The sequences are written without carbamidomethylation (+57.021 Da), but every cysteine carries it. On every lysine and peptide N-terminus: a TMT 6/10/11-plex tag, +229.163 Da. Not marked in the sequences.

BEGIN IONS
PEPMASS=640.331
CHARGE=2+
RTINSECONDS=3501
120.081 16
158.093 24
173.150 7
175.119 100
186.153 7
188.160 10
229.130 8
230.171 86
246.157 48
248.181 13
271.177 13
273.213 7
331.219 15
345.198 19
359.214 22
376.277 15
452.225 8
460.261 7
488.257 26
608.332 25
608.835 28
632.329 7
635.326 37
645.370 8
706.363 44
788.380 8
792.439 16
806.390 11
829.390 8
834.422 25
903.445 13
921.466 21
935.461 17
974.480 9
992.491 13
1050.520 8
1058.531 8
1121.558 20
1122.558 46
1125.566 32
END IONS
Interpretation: DWTSSVEAR (confident, 99%)
Mods: only the fixed ones
Formula: C52[13C]4H87N14[15N]O19
Intensity explained: 38%
Cleavages seen: 5 of 8
Observed mass: 1278.647 Da
Order not fixed by the main ion series: W2-T3, V6-E7
Ions assigned: 158.09 -> y_1-NH3; 175.12 -> y_1; 229.13 -> y_2-NH3; 230.17 -> whole tag; 246.16 -> y_2; 345.20 -> b_1; 632.33 -> b_3; 788.38 -> b_5-H2O; 806.39 -> b_5; 935.46 -> y_8

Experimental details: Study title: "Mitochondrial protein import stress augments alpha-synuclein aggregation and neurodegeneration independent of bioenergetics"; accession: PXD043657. The sample was taken from Mus musculus. Experimental condition: material: spinal cord, Triton X-100 insoluble fraction; extract: 0.5% Triton X-100 insoluble fraction. The protease here was trypsin. Instrument for these spectra: Orbitrap Fusion Lumos.